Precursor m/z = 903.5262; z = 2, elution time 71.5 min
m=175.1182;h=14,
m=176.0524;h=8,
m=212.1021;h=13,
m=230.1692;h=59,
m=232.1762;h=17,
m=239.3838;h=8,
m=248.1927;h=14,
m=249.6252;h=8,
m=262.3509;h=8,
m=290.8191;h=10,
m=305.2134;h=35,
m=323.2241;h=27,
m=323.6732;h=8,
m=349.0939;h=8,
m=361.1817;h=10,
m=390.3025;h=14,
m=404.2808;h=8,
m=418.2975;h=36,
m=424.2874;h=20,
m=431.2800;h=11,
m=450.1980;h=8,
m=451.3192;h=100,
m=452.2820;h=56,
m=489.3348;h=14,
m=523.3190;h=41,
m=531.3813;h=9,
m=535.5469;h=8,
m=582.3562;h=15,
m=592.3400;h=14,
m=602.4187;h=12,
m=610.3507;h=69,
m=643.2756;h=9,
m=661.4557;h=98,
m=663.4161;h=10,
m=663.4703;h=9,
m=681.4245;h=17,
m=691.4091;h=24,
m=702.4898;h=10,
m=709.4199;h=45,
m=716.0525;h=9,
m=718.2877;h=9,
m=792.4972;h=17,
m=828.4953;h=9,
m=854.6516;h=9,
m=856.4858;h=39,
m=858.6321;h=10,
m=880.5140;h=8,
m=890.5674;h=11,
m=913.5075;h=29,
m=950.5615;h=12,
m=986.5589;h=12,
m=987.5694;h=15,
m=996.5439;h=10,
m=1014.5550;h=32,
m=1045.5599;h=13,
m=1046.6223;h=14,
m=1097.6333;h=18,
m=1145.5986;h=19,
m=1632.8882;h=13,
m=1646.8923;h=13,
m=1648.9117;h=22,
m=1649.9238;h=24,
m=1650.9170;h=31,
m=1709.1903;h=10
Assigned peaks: {"305.2134": "tag ion", "424.2874": "a1", "451.3192": "y1", "452.2820": "b1", "523.3190": "b2", "582.3562": "a3", "592.3400": "b3-H2O", "610.3507": "b3", "661.4557": "y3", "681.4245": "a4", "691.4091": "b4-H2O", "709.4199": "b4", "792.4972": "y4", "828.4953": "a5", "856.4858": "b5", "913.5075": "b6", "950.5615": "y6", "986.5589": "a7", "987.5694": "a7 13C", "996.5439": "b7-H2O", "1014.5550": "b7", "1097.6333": "y7", "1145.5986": "b8"}
Candidate sequences:
* (tmtpro)-FASVFGTMPLK(tmtpro) | 0.99
Mods: a TMTpro tag on the N-terminus and a TMTpro tag on K11 | Theoretical neutral mass: 1805.0407 Da | Share of listed intensity explained: 57% | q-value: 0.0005 | Protein: Exostosin-2 (EXT2, Q93063) | Measured neutral mass: 1805.038 Da | Order not fixed by the main ion series: P9-L10

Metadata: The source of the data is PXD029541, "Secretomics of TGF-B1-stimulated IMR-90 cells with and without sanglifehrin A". The sample was obtained from Homo sapiens. Conditioned medium (secretome) of IMR-90 fibroblasts; trypsin digestion, TMT labelling, pooling and fractionation; LC-MS/MS on an Orbitrap Fusion Lumos. Sample details: strain: IMR-90; material: lung fibroblast culture supernatant (secretome); method: TMT multiplexed, Orbitrap Fusion Lumos; extract: tryptic peptides. The protein sample was treated with trypsin for digestion.